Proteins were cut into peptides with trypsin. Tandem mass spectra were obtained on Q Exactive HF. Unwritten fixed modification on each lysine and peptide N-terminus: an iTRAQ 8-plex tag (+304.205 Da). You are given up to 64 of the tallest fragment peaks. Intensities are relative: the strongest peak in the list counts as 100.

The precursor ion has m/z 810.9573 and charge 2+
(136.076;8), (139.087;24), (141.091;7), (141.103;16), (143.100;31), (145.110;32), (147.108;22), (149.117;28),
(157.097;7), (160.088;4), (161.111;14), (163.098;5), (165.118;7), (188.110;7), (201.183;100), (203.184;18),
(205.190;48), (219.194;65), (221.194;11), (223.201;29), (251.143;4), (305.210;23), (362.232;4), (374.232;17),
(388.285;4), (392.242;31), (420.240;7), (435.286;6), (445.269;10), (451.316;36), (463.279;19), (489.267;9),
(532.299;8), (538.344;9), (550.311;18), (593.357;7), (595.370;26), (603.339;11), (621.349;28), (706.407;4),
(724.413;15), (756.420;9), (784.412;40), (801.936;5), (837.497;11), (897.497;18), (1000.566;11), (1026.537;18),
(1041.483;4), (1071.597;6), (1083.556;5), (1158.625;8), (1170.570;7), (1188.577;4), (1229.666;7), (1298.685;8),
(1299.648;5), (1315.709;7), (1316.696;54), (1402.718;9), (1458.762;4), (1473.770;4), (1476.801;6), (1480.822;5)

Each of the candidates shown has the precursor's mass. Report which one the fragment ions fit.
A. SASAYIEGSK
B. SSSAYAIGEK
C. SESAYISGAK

Answer: A

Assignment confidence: 99%
Peak labels: [(136.08, "imm. Y"), (305.21, "cleaved tag"), (392.24, "b1"), (435.29, "a2"), (445.27, "b2-H2O"), (451.32, "y1"), (463.28, "b2"), (532.30, "b3-H2O"), (538.34, "y2"), (550.31, "b3"), (593.36, "a4"), (595.37, "y3"), (603.34, "b4-H2O"), (621.35, "b4"), (706.41, "y4-H2O"), (724.41, "y4"), (756.42, "a5"), (784.41, "b5"), (837.50, "y5"), (897.50, "b6"), (1000.57, "y6"), (1026.54, "b7"), (1071.60, "y7"), (1083.56, "b8"), (1158.63, "y8"), (1229.67, "y9")]